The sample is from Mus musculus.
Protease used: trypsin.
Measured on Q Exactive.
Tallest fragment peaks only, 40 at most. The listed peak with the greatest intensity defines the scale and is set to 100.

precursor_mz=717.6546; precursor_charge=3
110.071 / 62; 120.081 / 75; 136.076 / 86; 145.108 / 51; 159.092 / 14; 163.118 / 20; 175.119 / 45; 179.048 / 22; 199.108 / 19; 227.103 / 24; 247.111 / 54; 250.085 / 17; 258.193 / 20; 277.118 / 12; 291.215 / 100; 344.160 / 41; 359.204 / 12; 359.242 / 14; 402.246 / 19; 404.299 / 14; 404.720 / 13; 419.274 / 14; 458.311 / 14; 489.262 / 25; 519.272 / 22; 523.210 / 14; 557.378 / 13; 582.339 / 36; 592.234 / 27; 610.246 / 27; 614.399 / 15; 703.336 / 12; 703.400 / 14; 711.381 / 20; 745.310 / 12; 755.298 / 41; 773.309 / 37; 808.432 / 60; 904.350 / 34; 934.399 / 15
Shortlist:
* [iTRAQ4plex]-C[Carbamidomethyl]SMSYMFEYPEYQK[iTRAQ4plex] (confident, 99%)
Modifications: an iTRAQ 4-plex tag on the N-terminus, carbamidomethylation on C1 and an iTRAQ 4-plex tag on K14
Calculated mass: 2149.9403 Da
Mass error: +0.8 ppm
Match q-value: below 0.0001
Protein's organism: Mus musculus
Peaks accounted for: 291.215 [y1] | 419.274 [y2] | 582.339 [y3] | 711.381 [y4] | 808.432 [y5] | 404.720 [y5^2+] | 523.210 [b3] | 610.246 [b4] | 773.309 [b5] | 904.350 [b6] | 402.246 [y2-NH3] | 592.234 [b4-H2O] | 755.298 [b5-H2O] | 745.310 [a5] | 199.108 [internal-PE-CO] | 227.103 [internal-PE] | 277.118 [internal-FE] | 120.081 [imm. F] | 136.076 [imm. Y] | 145.108 [whole tag]